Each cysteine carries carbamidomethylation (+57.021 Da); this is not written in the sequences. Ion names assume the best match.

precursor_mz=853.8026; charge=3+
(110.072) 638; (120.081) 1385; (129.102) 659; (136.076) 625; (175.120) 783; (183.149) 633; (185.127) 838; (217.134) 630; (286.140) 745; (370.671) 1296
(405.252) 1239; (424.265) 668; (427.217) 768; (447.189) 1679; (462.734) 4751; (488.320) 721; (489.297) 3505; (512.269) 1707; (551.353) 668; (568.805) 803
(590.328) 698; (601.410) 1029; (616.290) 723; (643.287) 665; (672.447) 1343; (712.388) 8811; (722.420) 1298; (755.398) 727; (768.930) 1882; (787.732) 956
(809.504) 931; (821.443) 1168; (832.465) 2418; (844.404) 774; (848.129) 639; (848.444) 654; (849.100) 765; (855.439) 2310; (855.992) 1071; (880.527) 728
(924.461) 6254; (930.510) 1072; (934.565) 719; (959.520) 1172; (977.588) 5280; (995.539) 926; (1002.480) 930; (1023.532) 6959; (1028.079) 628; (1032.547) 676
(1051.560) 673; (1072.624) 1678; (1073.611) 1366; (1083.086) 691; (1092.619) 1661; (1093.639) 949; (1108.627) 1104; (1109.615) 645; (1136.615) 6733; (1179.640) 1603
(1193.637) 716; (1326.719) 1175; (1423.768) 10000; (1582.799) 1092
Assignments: 175.120 [y1] | 488.320 [y4] | 601.410 [y5] | 672.447 [y6] | 809.504 [y7] | 405.252 [y7^2] | 880.527 [y8] | 977.588 [y9] | 489.297 [y9^2] | 1092.619 [y10] | 1179.640 [y11] | 590.328 [y11^2] | 1326.719 [y12] | 1423.768 [y13] | 712.388 [y13^2] | 768.930 [y14^2] | 643.287 [b5] | 370.671 [b6^2] | 427.217 [b7^2] | 924.461 [b8] | 462.734 [b8^2] | 1023.532 [b9] | 512.269 [b9^2] | 1136.615 [b10] | 568.805 [b10^2] | 1582.799 [b14] | 995.539 [a9] | 1108.627 [a10] | 832.465 [prec-CH4SO^3] | 848.129 [prec-NH3^3] | 185.127 [LA internal] | 447.189 [PFSD internal] | 110.072 [imm H] | 120.081 [imm F]
Interpretation: [Acetyl]-M[Oxidation]ERPAPLAVLPFSDPAHALSLLR
Match probability: 99%
Lower-ranked matches: none found
Molecular formula: C116H187N31O32S; Protein's organism: Homo sapiens; Order not fixed by the main ion series: M1-A5, S20-L22

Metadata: Sample species: Homo sapiens. Sample details: material: prostate tissue, FFPE radical prostatectomy; extract: whole cell protein extract, FASP digest; method: super-SILAC spike-in, SAX fractionation, Q Exactive. The proteins underwent trypsin digestion. Dissociation method: HCD.